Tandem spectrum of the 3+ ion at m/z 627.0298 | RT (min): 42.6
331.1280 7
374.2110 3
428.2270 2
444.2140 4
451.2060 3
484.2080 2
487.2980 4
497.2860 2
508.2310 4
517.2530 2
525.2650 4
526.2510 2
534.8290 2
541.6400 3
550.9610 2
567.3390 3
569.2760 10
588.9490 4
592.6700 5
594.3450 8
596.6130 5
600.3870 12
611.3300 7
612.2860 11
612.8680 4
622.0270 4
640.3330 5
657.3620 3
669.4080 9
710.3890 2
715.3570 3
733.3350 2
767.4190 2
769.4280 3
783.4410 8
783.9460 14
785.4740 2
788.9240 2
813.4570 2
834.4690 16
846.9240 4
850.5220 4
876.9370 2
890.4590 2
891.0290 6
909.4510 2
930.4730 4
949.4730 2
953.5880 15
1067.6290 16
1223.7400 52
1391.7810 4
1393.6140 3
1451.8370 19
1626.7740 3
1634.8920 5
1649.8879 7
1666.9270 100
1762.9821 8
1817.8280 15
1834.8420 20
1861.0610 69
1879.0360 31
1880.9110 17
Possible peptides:
- VLTNDLGVNPAK(+57.02)LIAAGR: 70%
Measured neutral mass: 1878.068 Da
Explained peaks:
374.21  y4
487.30  y5
600.39  y6
953.59  y9
1067.63  y10
1223.74  y12
1451.84  y14
783.44  y15²⁺
1666.93  y16
1649.89  y16-NH3
1762.98  y17-NH3
525.27  b5-H2O
526.25  b5-NH3
909.45  b9-NH3
783.95  y15²⁺ 13C

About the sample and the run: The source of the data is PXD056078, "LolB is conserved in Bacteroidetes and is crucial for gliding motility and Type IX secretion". The sample was taken from Flavobacterium johnsoniae. The sample was digested using trypsin. Instrument = timsTOF Pro.